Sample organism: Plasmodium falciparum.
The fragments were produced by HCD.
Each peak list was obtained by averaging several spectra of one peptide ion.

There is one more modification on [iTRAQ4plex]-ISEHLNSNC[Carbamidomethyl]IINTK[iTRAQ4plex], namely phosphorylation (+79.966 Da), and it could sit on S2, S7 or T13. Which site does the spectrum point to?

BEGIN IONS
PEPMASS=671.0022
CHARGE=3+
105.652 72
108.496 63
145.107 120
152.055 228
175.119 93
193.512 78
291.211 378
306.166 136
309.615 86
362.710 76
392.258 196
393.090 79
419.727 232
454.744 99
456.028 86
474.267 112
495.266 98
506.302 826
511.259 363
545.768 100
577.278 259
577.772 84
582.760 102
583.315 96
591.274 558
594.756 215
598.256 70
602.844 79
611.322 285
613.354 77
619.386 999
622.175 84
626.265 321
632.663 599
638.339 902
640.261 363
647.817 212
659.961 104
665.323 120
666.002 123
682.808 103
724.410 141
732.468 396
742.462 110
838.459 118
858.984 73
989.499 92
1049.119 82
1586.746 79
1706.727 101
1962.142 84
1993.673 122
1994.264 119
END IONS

Placement on S7 fits b6 2+ at 419.727, b4 at 611.322 and b5 at 724.410; placement on S2 does not. A modification at S7 accounts for y3 at 506.302, y4 at 619.386 and y5 at 732.468, whereas one at T13 does not. The modification is assigned to S7: [iTRAQ4plex]-ISEHLNS[Phospho]NC[Carbamidomethyl]IINTK[iTRAQ4plex].

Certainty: 0.99
Labelled peaks:
| m/z | ion |
|---|---|
| 619.39 | y4 |
| 638.34 | parent-H3PO4 3+ |
| 506.30 | y3 |
| 591.27 | b9-H3PO4 2+ |
| 732.47 | y5 |
| 291.21 | y1 |
| 640.26 | b9 2+ |
| 511.26 | b8-H3PO4 2+ |
| 611.32 | b4 |
| 419.73 | b6 2+ |
| 647.82 | b10-H3PO4 2+ |
| 392.26 | y2 |
| 724.41 | b5 |
| 306.17 | b4 2+ |
| 145.11 | whole tag |
| 665.32 | parent-NH3 3+ |
| 838.46 | b6 |
| 474.27 | b3 |
| 495.27 | y7-NH3 2+ |
| 989.50 | y7-NH3 |
| 362.71 | b5 2+ |